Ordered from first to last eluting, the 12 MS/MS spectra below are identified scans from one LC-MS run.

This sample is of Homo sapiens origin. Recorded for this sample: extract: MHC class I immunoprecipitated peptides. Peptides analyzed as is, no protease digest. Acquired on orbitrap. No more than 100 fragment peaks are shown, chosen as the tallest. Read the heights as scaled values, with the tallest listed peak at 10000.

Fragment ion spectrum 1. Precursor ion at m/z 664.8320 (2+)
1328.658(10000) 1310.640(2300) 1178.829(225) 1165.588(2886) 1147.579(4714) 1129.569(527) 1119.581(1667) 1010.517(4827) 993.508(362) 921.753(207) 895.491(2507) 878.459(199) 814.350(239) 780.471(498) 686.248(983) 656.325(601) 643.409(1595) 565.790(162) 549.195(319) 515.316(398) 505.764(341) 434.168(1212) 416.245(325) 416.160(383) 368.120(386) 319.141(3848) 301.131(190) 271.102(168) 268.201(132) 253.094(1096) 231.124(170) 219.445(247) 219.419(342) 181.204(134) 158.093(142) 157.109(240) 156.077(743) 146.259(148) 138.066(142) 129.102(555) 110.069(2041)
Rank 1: RMKVKHDDHY, near certain
Modified residues: none
Intensity explained: 75%
Source protein: Transcriptional regulator Kaiso (ZBTB33, Q86T24)
Order not fixed by the main ion series: R1-K3
Interpreted peaks: 253.094 -> internal-HD, 301.131 -> y2-H2O, 319.141 -> y2, 368.120 -> internal-HDD, 416.160 -> y3-H2O, 416.245 -> b3, 434.168 -> y3, 505.764 -> b8++, 515.316 -> b4, 549.195 -> y4, 643.409 -> b5, 686.248 -> y5, 780.471 -> b6, 814.350 -> y6, 895.491 -> b7, 1010.517 -> b8, 1119.581 -> a9, 1129.569 -> b9-H2O, 1147.579 -> b9, 1328.658 -> precursor

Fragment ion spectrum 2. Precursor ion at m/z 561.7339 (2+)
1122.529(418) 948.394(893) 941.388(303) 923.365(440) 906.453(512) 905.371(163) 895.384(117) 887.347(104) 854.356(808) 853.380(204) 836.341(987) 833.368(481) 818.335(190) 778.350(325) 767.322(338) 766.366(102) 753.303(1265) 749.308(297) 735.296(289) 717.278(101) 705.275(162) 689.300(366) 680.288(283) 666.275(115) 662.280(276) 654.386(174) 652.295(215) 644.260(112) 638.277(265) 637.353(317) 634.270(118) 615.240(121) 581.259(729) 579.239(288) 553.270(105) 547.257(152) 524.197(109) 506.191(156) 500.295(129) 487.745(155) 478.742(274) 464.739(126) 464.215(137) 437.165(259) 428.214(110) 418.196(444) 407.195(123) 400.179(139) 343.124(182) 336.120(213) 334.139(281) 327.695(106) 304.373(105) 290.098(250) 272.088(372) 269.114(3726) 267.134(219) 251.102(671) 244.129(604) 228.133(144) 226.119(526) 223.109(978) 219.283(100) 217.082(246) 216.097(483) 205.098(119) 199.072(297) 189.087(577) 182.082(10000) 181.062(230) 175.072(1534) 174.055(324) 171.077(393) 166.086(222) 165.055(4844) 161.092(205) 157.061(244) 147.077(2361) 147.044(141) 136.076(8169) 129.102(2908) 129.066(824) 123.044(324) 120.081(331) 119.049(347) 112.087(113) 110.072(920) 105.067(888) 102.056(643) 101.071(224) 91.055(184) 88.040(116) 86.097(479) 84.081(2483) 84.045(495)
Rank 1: SSDKYGDTSY, near certain
Modified residues: none
Intensity explained: 63%
Source protein: Zinc finger protein 330 (ZNF330, Q9Y3S2)
Order not fixed by the main ion series: none
Interpreted peaks: 84.081 -> immonium K-NH3, 88.040 -> immonium D, 136.076 -> immonium Y, 147.077 -> a2, 157.061 -> b2-H2O, 161.092 -> internal-TS-CO, 171.077 -> internal-TS-H2O, 175.072 -> b2, 182.082 -> y1, 189.087 -> internal-TS, 199.072 -> internal-DT-H2O, 217.082 -> internal-DT, 244.129 -> internal-DK, 251.102 -> y2-H2O, 269.114 -> y2, 272.088 -> b3-H2O, 290.098 -> b3, 336.120 -> internal-YGD, 400.179 -> b4-H2O, 407.195 -> internal-DKY, 418.196 -> b4, 437.165 -> internal-YGDT, 464.215 -> internal-DKYG, 524.197 -> y5-H2O, 581.259 -> b5, 638.277 -> b6, 705.275 -> y6, 735.296 -> b7-H2O, 753.303 -> b7, 833.368 -> y7, 836.341 -> b8-H2O, 854.356 -> b8, 923.365 -> b9-H2O, 941.388 -> b9, 948.394 -> y8

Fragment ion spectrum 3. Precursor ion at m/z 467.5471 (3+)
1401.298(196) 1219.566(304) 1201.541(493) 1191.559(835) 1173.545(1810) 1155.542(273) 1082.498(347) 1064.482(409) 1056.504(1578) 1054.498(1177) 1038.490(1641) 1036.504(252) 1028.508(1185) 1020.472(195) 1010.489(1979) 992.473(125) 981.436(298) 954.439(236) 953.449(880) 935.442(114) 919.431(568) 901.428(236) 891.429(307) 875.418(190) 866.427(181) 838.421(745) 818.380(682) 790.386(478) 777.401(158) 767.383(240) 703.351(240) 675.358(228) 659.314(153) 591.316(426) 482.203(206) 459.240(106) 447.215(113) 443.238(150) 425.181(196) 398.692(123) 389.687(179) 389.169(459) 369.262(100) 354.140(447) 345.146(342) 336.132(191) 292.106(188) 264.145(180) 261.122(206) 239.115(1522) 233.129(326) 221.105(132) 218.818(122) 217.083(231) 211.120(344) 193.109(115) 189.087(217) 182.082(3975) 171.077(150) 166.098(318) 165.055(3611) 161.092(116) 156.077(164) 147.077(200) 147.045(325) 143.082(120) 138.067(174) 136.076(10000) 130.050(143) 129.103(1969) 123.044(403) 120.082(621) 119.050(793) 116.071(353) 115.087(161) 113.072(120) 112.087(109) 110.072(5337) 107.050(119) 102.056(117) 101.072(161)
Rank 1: HTDAGTGRPYYY, near certain
Modified residues: none
Intensity explained: 56%
Source protein: Rho GTPase-activating protein 27 (ARHGAP27, Q6ZUM4)
Order not fixed by the main ion series: H1-T2, G7-R8
Interpreted peaks: 110.072 -> immonium H, 112.087 -> immonium R-NH3, 136.076 -> immonium Y, 182.082 -> y1, 189.087 -> internal-TD-CO, 211.120 -> a2, 217.083 -> internal-TD, 221.105 -> b2-H2O, 233.129 -> internal-PY-CO, 239.115 -> b2, 261.122 -> internal-PY, 336.132 -> b3-H2O, 345.146 -> y2, 354.140 -> b3, 389.687 -> b8-H2O++, 398.692 -> b8++, 425.181 -> b4, 447.215 -> b9++, 482.203 -> b5, 818.380 -> y6, 875.418 -> b9-H2O, 901.428 -> y7-H2O, 919.431 -> y7, 1038.490 -> b10-H2O, 1056.504 -> b10, 1191.559 -> a11, 1201.541 -> b11-H2O, 1219.566 -> b11

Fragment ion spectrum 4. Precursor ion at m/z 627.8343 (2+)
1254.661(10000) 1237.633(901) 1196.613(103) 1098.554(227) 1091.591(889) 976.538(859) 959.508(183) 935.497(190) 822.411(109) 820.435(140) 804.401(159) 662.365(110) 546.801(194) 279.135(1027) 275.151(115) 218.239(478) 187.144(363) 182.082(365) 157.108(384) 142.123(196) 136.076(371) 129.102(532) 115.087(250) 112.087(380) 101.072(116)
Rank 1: RYLSAATGRPY, near certain
Modified residues: none
Intensity explained: 76%
Source protein: Protein FMC1 homolog (FMC1, Q96HJ9)
Order not fixed by the main ion series: S4-A6, T7-G8
Interpreted peaks: 112.087 -> immonium R-NH3, 136.076 -> immonium Y, 182.082 -> y1, 279.135 -> y2, 662.365 -> b6, 804.401 -> y8-H2O, 820.435 -> b8, 822.411 -> y8, 935.497 -> y9, 959.508 -> b9-NH3, 976.538 -> b9, 1098.554 -> y10, 1254.661 -> precursor

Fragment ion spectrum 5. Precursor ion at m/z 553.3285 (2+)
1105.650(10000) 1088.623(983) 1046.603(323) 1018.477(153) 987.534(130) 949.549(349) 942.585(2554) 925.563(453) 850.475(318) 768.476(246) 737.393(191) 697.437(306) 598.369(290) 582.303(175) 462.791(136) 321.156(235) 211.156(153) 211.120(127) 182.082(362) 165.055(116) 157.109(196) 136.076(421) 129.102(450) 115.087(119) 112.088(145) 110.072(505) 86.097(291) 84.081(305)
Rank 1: RVIGTAVARY, near certain
Modified residues: none
Intensity explained: 66%
Source protein: Guanine nucleotide exchange factor VAV2 (VAV2, P52735)
Order not fixed by the main ion series: G4-A6
Interpreted peaks: 86.097 -> immonium L/I, 112.088 -> immonium R-NH3, 136.076 -> immonium Y, 182.082 -> y1, 321.156 -> y2-NH3, 462.791 -> b9++, 598.369 -> b6, 697.437 -> b7, 737.393 -> y7, 768.476 -> b8, 850.475 -> y8, 949.549 -> y9, 1105.650 -> precursor

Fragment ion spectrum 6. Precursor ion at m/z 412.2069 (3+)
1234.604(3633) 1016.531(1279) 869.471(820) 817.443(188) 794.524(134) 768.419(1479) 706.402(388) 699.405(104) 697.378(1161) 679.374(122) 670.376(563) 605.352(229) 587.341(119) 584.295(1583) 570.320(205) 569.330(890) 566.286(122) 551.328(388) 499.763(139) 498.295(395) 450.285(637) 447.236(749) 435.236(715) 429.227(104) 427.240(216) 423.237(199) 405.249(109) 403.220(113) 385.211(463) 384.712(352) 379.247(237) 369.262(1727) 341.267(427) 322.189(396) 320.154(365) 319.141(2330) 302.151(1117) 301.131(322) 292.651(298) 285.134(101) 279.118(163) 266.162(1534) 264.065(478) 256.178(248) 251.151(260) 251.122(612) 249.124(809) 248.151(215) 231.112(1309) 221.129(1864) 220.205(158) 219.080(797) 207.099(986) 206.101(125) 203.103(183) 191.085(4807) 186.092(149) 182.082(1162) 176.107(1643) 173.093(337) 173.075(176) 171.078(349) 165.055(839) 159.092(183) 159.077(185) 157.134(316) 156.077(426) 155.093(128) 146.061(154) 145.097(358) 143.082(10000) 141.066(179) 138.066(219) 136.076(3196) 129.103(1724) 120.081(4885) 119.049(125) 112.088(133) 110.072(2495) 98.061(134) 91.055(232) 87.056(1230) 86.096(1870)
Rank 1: SMFTAIHKHY, near certain
Modified residues: none
Intensity explained: 60%
Source protein: GMP reductase 1 (GMPR, P36959)
Order not fixed by the main ion series: S1-M2
Interpreted peaks: 86.096 -> immonium L/I, 110.072 -> immonium H, 120.081 -> immonium F, 136.076 -> immonium Y, 145.097 -> internal-TA-CO, 173.093 -> internal-TA, 182.082 -> y1, 191.085 -> a2, 219.080 -> b2, 221.129 -> internal-FT-CO, 231.112 -> internal-FT-H2O, 249.124 -> internal-FT, 251.122 -> internal-MF-CO, 251.151 -> internal-IH, 266.162 -> internal-HK, 279.118 -> internal-MF, 292.651 -> y4++, 301.131 -> y2-H2O, 319.141 -> y2, 322.189 -> internal-AIH, 379.247 -> internal-IHK, 384.712 -> y6++, 403.220 -> internal-HKH, 423.237 -> internal-TAIH, 429.227 -> y3-H2O, 435.236 -> y7++, 447.236 -> y3, 450.285 -> internal-AIHK, 499.763 -> y8-H2O++, 566.286 -> y4-H2O, 584.295 -> y4, 697.378 -> y5, 768.419 -> y6, 869.471 -> y7, 1016.531 -> y8, 1234.604 -> precursor

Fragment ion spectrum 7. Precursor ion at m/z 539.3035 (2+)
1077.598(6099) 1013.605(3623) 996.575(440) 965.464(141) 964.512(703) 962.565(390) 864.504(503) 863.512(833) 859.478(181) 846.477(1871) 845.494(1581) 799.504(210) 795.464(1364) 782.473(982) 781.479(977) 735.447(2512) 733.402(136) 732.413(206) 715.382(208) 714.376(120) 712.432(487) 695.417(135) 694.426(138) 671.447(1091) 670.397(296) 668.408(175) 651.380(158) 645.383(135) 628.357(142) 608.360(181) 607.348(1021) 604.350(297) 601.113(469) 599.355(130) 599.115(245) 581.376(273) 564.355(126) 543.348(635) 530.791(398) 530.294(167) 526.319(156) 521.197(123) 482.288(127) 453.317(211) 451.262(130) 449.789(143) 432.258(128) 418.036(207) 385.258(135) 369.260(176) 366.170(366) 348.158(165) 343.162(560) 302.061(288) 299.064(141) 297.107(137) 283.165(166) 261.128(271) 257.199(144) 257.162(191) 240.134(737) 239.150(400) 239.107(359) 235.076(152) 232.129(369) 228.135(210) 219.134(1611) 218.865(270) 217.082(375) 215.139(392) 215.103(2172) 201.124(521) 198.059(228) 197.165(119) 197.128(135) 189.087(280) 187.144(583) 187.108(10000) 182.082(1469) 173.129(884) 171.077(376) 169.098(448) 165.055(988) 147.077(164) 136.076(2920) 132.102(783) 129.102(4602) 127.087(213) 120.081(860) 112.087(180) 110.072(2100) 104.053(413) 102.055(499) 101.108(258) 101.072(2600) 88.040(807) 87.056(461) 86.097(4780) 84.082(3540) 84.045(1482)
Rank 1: DVQKKLM[Oxidation]SL, near certain
Modified residues: oxidation on M7
Intensity explained: 58%
Source protein: Thyroid receptor-interacting protein 11 (TRIP11, Q15643)
Order not fixed by the main ion series: none
Interpreted peaks: 84.045 -> immonium Q-NH3, 84.082 -> immonium K-NH3, 86.097 -> immonium L/I, 88.040 -> a1, 101.072 -> immonium Q, 101.108 -> immonium K, 104.053 -> immonium M, 132.102 -> y1, 187.108 -> a2, 201.124 -> y2-H2O, 215.103 -> b2, 219.134 -> y2, 343.162 -> b3, 348.158 -> y3-H2O, 366.170 -> y3, 385.258 -> internal-QKK, 432.258 -> y7++, 530.294 -> precursor-H2O++, 530.791 -> precursor-NH3++, 543.348 -> y5-CH4SO, 599.355 -> b5, 607.348 -> y5, 671.447 -> y6-CH4SO, 694.426 -> b6-H2O, 695.417 -> b6-NH3, 712.432 -> b6, 735.447 -> y6, 799.504 -> y7-CH4SO, 845.494 -> y7-H2O, 846.477 -> y7-NH3, 859.478 -> b7, 863.512 -> y7, 962.565 -> y8, 1077.598 -> precursor

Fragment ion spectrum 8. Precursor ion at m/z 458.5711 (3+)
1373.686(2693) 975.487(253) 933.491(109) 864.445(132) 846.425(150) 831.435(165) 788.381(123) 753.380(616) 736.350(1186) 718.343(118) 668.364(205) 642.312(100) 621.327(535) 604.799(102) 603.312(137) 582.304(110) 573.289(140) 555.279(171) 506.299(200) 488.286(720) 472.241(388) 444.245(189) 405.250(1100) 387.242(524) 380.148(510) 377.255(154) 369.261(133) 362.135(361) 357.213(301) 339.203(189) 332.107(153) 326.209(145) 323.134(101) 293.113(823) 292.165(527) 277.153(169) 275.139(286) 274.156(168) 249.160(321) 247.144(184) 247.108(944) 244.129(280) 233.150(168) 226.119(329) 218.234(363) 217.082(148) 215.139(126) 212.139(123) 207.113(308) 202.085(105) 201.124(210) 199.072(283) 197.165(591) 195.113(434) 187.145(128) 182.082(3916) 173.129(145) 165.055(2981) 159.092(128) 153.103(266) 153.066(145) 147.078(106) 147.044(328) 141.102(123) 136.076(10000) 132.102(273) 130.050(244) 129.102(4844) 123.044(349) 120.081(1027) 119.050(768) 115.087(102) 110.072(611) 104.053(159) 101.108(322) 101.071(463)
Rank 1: KYLTDDKLSQY, near certain
Modified residues: none
Intensity explained: 54%
Source protein: Phosphatidylinositol 4,5-bisphosphate 3-kinase catalytic subunit alpha isoform (PIK3CA, P42336)
Order not fixed by the main ion series: K1-Y2, L8-Q10
Interpreted peaks: 101.071 -> immonium Q, 101.108 -> a1, 136.076 -> immonium Y, 173.129 -> internal-LS-CO, 182.082 -> y1, 187.145 -> internal-LT-CO, 199.072 -> internal-TD-H2O, 201.124 -> internal-LS, 215.139 -> internal-LT, 217.082 -> internal-TD, 244.129 -> internal-DK, 249.160 -> internal-YL-CO, 274.156 -> b2-H2O, 275.139 -> b2-NH3, 277.153 -> internal-YL, 292.165 -> b2, 293.113 -> y2-NH3, 332.107 -> internal-TDD, 357.213 -> internal-DKL, 377.255 -> a3, 380.148 -> y3-NH3, 387.242 -> b3-H2O, 405.250 -> b3, 444.245 -> internal-DKLS, 472.241 -> internal-DDKL, 488.286 -> b4-H2O, 506.299 -> b4, 603.312 -> b5-H2O, 621.327 -> b5, 718.343 -> b6-H2O, 736.350 -> b6, 753.380 -> y6, 864.445 -> b7

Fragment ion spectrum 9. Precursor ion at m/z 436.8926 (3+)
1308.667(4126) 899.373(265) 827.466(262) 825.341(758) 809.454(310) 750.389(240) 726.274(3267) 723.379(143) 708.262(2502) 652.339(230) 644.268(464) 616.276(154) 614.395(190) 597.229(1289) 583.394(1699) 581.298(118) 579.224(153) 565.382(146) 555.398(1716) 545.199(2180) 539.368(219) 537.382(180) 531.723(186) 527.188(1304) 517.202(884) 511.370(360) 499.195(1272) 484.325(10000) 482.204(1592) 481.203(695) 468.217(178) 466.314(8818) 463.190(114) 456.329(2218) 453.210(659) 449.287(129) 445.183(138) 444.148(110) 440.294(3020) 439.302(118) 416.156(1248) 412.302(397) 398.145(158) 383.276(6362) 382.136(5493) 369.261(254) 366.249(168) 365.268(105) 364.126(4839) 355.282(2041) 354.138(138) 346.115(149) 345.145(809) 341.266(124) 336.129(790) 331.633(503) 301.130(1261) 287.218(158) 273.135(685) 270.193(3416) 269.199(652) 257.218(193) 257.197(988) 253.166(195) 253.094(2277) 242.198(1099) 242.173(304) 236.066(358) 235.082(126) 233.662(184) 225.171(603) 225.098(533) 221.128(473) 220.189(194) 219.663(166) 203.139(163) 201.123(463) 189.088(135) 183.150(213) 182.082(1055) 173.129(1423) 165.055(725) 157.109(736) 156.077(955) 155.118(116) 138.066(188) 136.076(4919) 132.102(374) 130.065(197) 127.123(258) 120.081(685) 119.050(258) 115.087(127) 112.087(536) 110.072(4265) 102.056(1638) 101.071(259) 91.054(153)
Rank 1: RILTVEDHYY, near certain
Modified residues: none
Intensity explained: 79%
Source protein: Transketolase (TKT, P29401)
Order not fixed by the main ion series: R1-I2
Interpreted peaks: 102.056 -> immonium E, 110.072 -> immonium H, 112.087 -> immonium R-NH3, 136.076 -> immonium Y, 173.129 -> internal-TV-CO, 182.082 -> y1, 201.123 -> internal-TV, 225.098 -> internal-DH-CO, 233.662 -> b4-H2O++, 242.198 -> a2, 253.094 -> internal-DH, 253.166 -> b2-NH3, 270.193 -> b2, 273.135 -> internal-HY-CO, 301.130 -> internal-HY, 345.145 -> y2, 355.282 -> a3, 364.126 -> internal-EDH-H2O, 365.268 -> b3-H2O, 366.249 -> b3-NH3, 382.136 -> internal-EDH, 383.276 -> b3, 416.156 -> internal-DHY, 456.329 -> a4, 466.314 -> b4-H2O, 481.203 -> internal-VEDH, 482.204 -> y3, 484.325 -> b4, 545.199 -> internal-EDHY, 555.398 -> a5, 565.382 -> b5-H2O, 579.224 -> y4-H2O, 583.394 -> b5, 597.229 -> y4, 708.262 -> y5-H2O, 726.274 -> y5, 809.454 -> b7-H2O, 825.341 -> y6, 827.466 -> b7, 1308.667 -> precursor

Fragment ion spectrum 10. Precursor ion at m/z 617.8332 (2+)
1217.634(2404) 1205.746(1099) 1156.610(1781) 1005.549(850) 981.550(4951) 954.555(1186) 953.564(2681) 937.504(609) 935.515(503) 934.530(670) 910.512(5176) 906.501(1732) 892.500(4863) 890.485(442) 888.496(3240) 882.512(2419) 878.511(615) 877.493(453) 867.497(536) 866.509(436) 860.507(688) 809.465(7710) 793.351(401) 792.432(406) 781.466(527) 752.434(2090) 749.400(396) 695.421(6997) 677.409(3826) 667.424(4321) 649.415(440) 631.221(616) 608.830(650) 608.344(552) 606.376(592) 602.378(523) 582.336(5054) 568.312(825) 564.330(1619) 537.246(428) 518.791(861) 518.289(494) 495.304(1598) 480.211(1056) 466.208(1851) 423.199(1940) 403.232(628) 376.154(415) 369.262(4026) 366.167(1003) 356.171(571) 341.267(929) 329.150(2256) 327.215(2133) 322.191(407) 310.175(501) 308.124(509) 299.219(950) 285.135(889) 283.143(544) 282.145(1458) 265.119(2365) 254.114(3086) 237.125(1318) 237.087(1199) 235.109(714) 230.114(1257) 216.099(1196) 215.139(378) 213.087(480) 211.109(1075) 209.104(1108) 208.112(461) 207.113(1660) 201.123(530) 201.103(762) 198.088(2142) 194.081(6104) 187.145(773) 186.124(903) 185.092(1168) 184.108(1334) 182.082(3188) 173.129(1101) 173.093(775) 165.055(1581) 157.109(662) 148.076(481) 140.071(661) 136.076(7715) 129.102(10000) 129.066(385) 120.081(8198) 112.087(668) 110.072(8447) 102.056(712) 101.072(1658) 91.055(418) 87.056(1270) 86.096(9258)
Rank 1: QTAGKVLAHFY, near certain
Modified residues: none
Intensity explained: 29%
Source protein: Steroid hormone receptor ERR1 (ESRRA, P11474)
Order not fixed by the main ion series: Q1-T2, A3-G4, V6-L7
Interpreted peaks: 86.096 -> immonium L/I, 101.072 -> a1, 110.072 -> immonium H, 120.081 -> immonium F, 136.076 -> immonium Y, 182.082 -> y1, 213.087 -> b2-NH3, 230.114 -> b2, 283.143 -> b3-H2O, 329.150 -> y2, 356.171 -> internal-AHF, 466.208 -> y3, 518.289 -> b10-H2O++, 537.246 -> y4, 568.312 -> b6-NH3, 608.830 -> precursor-H2O++, 749.400 -> y6, 752.434 -> b8-NH3, 877.493 -> y7, 888.496 -> b9-H2O, 1005.549 -> y9

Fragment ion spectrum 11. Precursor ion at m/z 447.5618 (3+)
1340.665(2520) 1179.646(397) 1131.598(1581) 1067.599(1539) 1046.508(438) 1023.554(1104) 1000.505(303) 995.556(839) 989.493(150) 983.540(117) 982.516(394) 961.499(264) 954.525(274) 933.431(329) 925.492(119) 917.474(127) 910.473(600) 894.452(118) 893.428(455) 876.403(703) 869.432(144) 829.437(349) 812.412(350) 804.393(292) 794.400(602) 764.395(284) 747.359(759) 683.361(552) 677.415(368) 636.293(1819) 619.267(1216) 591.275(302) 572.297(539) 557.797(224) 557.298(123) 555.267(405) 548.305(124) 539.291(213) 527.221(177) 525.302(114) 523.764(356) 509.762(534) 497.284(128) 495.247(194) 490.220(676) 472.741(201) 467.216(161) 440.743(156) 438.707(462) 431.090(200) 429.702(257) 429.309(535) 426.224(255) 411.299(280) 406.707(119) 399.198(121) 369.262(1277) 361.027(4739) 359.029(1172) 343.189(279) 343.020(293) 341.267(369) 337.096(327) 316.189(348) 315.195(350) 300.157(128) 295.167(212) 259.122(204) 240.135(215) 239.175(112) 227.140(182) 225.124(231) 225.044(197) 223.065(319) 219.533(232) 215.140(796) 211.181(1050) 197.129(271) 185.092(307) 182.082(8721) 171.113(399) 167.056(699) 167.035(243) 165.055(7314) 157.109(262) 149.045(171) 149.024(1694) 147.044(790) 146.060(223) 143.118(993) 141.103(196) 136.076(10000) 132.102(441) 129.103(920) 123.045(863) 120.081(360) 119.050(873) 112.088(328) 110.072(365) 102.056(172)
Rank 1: RWM[Oxidation]EKELGLY, near certain
Modified residues: oxidation on M3
Intensity explained: 40%
Source protein: Lysine-specific demethylase 5C (KDM5C, P41229)
Order not fixed by the main ion series: R1-W2
Interpreted peaks: 102.056 -> immonium E, 112.088 -> immonium R-NH3, 136.076 -> immonium Y, 182.082 -> y1, 295.167 -> y2, 300.157 -> internal-ELG, 315.195 -> a2, 343.189 -> b2, 426.224 -> y7++, 429.702 -> b6-H2O++, 438.707 -> b6++, 490.220 -> b3, 495.247 -> b7++, 523.764 -> b8++, 555.267 -> b4-CH4SO, 591.275 -> a4, 619.267 -> b4, 683.361 -> b5-CH4SO, 747.359 -> b5, 812.412 -> b6-CH4SO, 876.403 -> b6, 925.492 -> b7-CH4SO, 961.499 -> a7, 982.516 -> b8-CH4SO, 989.493 -> b7, 1046.508 -> b8, 1340.665 -> precursor

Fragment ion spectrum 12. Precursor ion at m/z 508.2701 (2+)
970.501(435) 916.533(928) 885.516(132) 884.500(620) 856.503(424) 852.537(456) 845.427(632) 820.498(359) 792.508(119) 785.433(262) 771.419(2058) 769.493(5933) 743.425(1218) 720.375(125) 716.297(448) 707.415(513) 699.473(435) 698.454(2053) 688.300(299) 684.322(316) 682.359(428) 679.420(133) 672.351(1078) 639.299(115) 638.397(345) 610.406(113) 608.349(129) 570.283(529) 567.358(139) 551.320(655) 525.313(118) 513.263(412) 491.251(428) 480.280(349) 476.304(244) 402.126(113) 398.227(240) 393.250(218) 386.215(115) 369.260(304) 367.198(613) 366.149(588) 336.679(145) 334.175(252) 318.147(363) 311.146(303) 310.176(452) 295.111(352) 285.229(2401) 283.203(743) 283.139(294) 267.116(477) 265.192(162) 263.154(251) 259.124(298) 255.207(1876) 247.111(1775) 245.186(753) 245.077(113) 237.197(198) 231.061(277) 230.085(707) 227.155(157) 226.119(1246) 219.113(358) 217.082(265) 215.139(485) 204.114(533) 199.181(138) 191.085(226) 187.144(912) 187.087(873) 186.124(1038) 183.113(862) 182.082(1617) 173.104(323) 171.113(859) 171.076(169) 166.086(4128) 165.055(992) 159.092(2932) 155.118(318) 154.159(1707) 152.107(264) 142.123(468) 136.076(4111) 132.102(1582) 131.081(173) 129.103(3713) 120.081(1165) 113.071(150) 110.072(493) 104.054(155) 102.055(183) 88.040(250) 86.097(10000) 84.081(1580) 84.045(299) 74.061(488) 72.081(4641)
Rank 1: AVYMALGKY, near certain
Modified residues: none
Intensity explained: 31%
Source protein: Tetratricopeptide repeat protein 28 (TTC28, Q96AY4)
Order not fixed by the main ion series: A1-V2
Interpreted peaks: 72.081 -> immonium V, 84.081 -> immonium K-NH3, 86.097 -> immonium L/I, 104.054 -> immonium M, 136.076 -> immonium Y, 171.113 -> b2, 182.082 -> y1, 310.176 -> y2, 334.175 -> b3, 366.149 -> internal-YMA, 367.198 -> y3, 480.280 -> y4, 551.320 -> y5, 682.359 -> y6, 845.427 -> y7
Looks chimeric with: VM[Oxidation]APRTVLL, 2+, precursor 508.30. Ions: 132.102 -> y1, 245.186 -> y2, 247.111 -> b2, 318.147 -> b3, 672.351 -> b6, 698.454 -> y6, 769.493 -> y7, 771.419 -> b7, 884.500 -> b8, 916.533 -> y8